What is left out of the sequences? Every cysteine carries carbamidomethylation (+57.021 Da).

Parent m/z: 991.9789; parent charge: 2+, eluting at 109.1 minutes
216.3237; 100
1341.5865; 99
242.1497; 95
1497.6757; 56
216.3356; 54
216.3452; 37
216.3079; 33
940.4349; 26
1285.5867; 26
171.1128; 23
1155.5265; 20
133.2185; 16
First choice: GLALMGVGESTGNSAAYDAAK
Certainty: 90%
Modified residues: none
Monoisotopic mass: 1981.9415 Da
Bond coverage: 5 of 20
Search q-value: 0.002
Order not shown by the fragments: G1-L2, L4-M5, G6-V7, G8-E9, S10-K21
Fragment assignments: y14+ = 1341.5865; b3+ = 242.1497; y16+ = 1497.6757; b2+ = 171.1128; y12+ = 1155.5265

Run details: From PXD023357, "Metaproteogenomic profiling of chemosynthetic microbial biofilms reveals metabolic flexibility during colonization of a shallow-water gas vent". Experimental condition: organism: microbial mat metagenome (Epsilon- and Gammaproteobacteria); material: filamentous microbial biofilm; setting: shallow-water marine gas vent, about 3 m depth; extract: total protein, Laemmli buffer and urea, in-gel trypsin digest; method: label-free nanoLC-MS/MS, C18, Q Exactive HF, data-dependent acquisition. The digestion used trypsin.